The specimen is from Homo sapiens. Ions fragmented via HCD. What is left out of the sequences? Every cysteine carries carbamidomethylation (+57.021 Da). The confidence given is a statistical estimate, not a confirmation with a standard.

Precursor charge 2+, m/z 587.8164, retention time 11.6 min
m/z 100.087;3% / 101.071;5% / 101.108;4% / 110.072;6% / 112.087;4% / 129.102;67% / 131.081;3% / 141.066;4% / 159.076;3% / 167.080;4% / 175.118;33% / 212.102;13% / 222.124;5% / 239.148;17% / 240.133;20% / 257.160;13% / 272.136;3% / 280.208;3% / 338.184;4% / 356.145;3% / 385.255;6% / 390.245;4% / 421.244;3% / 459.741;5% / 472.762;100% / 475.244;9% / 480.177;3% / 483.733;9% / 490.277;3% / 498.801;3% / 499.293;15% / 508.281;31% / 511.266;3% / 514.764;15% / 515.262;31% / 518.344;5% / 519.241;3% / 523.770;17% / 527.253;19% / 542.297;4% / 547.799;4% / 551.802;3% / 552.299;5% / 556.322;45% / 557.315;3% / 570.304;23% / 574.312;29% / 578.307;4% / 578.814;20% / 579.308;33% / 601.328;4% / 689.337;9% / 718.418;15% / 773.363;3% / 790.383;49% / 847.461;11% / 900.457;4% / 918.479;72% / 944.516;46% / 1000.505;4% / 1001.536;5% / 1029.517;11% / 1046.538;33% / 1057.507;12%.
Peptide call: KQKTDVHYR - near certain
Share of listed intensity explained: 48% | Bonds covered: 8 of 8 | Observed mass: 1173.618 Da | Order not shown by the fragments: none
Assigned peaks:
- 175.118: y(1)
- 338.184: y(2)
- 475.244: y(3)
- 574.312: y(4)
- 689.337: y(5)
- 790.383: y(6)
- 918.479: y(7)
- 459.741: y(7)++
- 1046.538: y(8)
- 523.770: y(8)++
- 257.160: b(2)
- 385.255: b(3)
- 601.328: b(5)
- 1000.505: b(8)
- 773.363: y(6)-NH3
- 900.457: y(7)-H2O
- 1029.517: y(8)-NH3
- 514.764: y(8)-H2O++
- 515.262: y(8)-NH3++
- 239.148: b(2)-H2O
- 240.133: b(2)-NH3
- 101.108: a(1)
- 578.814: p-H2O++
- 579.308: p-NH3++
- 101.071: imm Q
- 110.072: imm H
- 112.087: imm R-NH3